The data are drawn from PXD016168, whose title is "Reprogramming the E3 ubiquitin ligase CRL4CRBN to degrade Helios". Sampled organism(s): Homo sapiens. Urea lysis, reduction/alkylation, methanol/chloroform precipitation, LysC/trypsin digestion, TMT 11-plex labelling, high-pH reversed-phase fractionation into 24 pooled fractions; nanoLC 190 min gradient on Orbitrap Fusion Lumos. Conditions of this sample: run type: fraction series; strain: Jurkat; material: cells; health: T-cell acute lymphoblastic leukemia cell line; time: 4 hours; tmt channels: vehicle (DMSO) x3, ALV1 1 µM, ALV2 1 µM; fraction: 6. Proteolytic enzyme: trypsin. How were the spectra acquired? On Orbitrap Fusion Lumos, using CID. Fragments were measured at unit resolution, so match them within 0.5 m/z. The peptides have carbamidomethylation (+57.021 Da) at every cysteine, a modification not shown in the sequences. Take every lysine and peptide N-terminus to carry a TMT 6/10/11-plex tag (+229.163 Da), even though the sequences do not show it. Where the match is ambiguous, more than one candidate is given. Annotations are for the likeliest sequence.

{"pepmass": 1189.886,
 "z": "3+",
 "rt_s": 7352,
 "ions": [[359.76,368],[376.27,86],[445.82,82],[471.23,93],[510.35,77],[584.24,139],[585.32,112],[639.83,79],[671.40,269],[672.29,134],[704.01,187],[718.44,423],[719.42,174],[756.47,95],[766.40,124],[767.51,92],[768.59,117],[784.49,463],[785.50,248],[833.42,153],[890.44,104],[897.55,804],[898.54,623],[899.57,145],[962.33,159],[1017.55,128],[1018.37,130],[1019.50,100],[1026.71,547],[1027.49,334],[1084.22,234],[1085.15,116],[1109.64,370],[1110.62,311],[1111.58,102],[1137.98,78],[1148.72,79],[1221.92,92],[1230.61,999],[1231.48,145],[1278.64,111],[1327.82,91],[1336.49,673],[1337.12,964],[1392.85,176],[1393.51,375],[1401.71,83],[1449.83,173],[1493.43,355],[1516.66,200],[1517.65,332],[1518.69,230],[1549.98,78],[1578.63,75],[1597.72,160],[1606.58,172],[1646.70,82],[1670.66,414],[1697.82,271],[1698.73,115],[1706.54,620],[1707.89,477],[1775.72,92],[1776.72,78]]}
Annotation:
  376.27 y1 +K
  718.44 y4 +GER
  359.76 y4 2+
  833.42 y5 +D
  890.44 y6 +G
  445.82 y6 2+
  1019.50 y7 +E
  510.35 y7 2+
  704.01 y10 2+ +EEE
  768.59 y11 2+ +E
  962.33 y14 2+ +EEE
  1026.71 y15 2+ +E
  1084.22 y16 2+ +D
  1336.49 y20 2+
  1392.85 y21 2+ +L
  471.23 b3 +PSG
  584.24 b4 +L
  671.40 b5 +S
  784.49 b6 +L
  1109.64 b9 +LPD
  1401.71 b11 +YE
  1516.66 b12 +D
  1517.65 y11-H2O
  1646.70 y12-H2O
  1775.72 y13-H2O
  1278.64 y19-H2O 2+
  1137.98 b18-NH3 2+
  756.47 a6
  766.40 b6-H2O or y17 3+
  897.55 b7 or y13 2+
  672.29 b5 13C
  719.42 y4 13C
  785.50 b6 13C
  1110.62 b9 13C
ID: PSGLSLLPDYEDEEEEEEEEEGDGERK - secure
Modified residues: only the fixed ones
Formula: C144[13C]8H233N33[15N]2O63
Explained intensity: 50%
Protein's organism: Homo sapiens
Measured neutral mass: 3566.636 Da